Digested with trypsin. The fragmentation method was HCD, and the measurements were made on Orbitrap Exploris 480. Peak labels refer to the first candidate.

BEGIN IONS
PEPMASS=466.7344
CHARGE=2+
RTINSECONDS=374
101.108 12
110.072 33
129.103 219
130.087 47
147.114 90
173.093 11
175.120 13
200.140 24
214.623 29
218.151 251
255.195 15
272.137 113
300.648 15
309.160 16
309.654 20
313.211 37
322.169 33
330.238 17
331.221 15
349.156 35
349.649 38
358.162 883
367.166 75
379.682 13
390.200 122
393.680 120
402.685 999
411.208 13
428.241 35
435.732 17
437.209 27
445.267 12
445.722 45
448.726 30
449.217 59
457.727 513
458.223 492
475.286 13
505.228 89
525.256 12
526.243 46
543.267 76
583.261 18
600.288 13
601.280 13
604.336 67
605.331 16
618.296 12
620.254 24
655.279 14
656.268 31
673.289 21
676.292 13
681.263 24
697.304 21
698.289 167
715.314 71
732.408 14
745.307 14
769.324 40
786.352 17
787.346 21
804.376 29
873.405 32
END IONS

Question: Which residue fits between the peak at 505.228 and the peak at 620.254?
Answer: They sit 115.026 apart, and that matches aspartate (D) (residue mass 115.027).

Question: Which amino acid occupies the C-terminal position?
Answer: Lysine (K)

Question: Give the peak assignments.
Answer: 358.162 b6^2+ | 457.727 prec-H2O^2+ | 458.223 prec-NH3^2+ | 218.151 y2 | 129.103 y1-H2O | 698.289 b6-NH3 | 390.200 y4 | 393.680 b7^2+ | 272.137 b4^2+ | 147.114 y1 | 505.228 y5 | 543.267 b4 | 715.314 b6 | 130.087 y1-NH3 | 526.243 b4-NH3 | 769.324 b7-NH3 | 349.649 b6-NH3^2+ | 313.211 b2 | 428.241 b3 | 349.156 b6-H2O^2+ | 620.254 y6 | 200.140 y2-H2O | 697.304 b6-H2O | 583.261 b5-NH3 | 786.352 b7 | 300.648 b5^2+ | 411.208 b3-NH3 | 600.288 b5 | 525.256 b4-H2O | 101.108 Imm-K

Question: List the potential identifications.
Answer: RRDDGDAK - 0.99

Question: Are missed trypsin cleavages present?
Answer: No cut occurred after R1 and R2, so the count is 2.